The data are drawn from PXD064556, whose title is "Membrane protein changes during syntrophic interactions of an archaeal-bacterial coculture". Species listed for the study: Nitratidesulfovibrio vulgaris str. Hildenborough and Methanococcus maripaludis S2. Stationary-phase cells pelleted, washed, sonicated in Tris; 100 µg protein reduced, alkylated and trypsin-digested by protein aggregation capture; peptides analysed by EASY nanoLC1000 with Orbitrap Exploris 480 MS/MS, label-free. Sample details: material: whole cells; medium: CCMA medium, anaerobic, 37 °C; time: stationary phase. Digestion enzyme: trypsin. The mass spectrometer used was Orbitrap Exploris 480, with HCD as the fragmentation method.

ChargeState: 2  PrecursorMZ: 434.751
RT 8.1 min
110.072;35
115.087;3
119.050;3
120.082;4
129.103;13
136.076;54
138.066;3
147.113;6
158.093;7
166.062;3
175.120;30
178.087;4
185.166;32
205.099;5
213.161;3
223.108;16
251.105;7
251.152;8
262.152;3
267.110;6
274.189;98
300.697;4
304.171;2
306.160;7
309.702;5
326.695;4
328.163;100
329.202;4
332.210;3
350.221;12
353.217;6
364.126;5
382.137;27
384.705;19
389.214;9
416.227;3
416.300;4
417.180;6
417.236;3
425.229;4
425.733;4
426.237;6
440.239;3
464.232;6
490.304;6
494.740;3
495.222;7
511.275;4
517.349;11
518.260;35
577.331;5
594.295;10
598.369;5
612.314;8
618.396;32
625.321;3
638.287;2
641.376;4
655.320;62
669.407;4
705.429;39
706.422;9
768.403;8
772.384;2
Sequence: YSTTLRK - 98%
Modified residues: none
Chemical formula: C38H65N11O12
Calculated monoisotopic mass: 867.4814 Da
Intensity explained: 24%
Protein: histidine kinase (DVU_0013, Q72G47)
Position in protein: 130-136
Taxon: Nitratidesulfovibrio vulgaris
Precursor neutral mass: 867.487 Da
Identified fragments:
147.113: y1
416.300: y3
517.349: y4
618.396: y5
309.702: y5++
705.429: y6
353.217: y6++
251.105: b2
129.103: y1-H2O
300.697: y5-H2O++
223.108: a2
426.237: p-NH3++
136.076: imm Y
Likely interfering peptide: GGSGGDTFNAHQR/3 at m/z 435.20, with y1 175.120, y3 440.239, y4 511.275, y5 625.321, y6 772.384